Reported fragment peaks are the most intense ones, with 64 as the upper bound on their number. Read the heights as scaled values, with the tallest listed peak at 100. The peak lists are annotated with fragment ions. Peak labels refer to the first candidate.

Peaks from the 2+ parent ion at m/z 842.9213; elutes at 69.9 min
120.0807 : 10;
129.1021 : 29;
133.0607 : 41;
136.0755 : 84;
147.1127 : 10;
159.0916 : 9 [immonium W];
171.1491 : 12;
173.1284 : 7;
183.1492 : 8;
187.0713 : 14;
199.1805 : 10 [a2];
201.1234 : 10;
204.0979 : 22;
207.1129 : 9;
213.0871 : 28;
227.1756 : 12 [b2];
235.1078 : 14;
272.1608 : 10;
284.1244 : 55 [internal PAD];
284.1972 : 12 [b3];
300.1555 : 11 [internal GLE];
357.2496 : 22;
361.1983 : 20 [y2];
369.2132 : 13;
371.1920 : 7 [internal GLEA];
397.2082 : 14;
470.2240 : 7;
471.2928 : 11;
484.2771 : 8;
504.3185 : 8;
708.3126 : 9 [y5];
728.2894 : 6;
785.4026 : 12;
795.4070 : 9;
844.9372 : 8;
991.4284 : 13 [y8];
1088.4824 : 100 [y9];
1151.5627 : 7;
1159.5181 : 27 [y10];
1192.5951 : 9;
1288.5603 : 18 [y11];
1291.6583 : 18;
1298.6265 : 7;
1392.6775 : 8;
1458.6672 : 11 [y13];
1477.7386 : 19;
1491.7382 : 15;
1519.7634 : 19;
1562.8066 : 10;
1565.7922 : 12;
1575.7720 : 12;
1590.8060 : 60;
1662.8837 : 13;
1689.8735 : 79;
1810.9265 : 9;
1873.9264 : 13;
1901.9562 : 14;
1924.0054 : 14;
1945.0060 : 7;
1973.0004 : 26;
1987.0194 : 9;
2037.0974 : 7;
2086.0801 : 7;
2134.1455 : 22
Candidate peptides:
* ILGLEAPPADMTDWR - 99%
Modifications: none
Calculated mass: 1683.8290 Da
Precursor error: -0.6 ppm
Cleavages seen: 8 of 14
Stretches of unproven order: P8-D10, M11-D13, W14-R15

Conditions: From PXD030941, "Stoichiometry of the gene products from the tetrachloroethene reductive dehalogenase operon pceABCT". Peptides were produced with trypsin as the protease. Instrument for these spectra: Orbitrap Exploris 480.